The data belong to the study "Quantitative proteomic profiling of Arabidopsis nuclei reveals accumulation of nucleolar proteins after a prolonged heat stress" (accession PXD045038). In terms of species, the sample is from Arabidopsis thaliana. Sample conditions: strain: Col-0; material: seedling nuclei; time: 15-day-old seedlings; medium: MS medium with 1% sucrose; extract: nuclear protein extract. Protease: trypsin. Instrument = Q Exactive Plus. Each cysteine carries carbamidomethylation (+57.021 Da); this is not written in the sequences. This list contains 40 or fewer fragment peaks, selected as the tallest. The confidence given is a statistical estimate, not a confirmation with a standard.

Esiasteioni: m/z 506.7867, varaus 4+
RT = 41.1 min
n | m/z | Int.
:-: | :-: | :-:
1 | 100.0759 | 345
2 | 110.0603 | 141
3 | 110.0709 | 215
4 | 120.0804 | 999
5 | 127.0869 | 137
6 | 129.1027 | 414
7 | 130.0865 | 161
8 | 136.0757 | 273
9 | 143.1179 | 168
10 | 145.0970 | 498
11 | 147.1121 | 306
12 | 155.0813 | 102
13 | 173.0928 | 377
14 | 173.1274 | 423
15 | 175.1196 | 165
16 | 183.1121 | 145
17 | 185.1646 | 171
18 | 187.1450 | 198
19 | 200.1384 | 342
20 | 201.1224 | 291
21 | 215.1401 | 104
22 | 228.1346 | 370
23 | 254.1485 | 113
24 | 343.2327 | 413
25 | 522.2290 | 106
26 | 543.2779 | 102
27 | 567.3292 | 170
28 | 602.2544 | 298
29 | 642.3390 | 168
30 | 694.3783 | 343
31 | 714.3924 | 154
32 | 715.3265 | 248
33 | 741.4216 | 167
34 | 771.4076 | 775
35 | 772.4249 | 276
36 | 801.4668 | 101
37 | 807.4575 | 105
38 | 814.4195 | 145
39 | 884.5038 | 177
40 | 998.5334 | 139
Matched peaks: {"Imm-H": 110.0709, "Imm-F": 120.0804, "y1-H2O": 129.1027, "y1-NH3": 130.0865, "a2": 145.0970, "y1": 147.1121, "b2-H2O": 155.0813, "b2": 173.0928, "TV-CO internal": 173.1274, "TV-H2O internal": 183.1121, "LN-CO internal": 200.1384, "TV internal": 201.1224, "LN internal": 228.1346, "b3-H2O": 254.1485, "y3": 343.2327, "y5": 567.3292, "y6": 714.3924, "y7": 771.4076, "b8": 814.4195, "y8": 884.5038, "y9": 998.5334}
Proposed sequence: ATVDGKELVLNLGFSHPVK
Probability correct: 0.99
Lower-ranked matches: none close
Formula: C92H150N24O27
Calculated monoisotopic mass: 2023.1102 Da
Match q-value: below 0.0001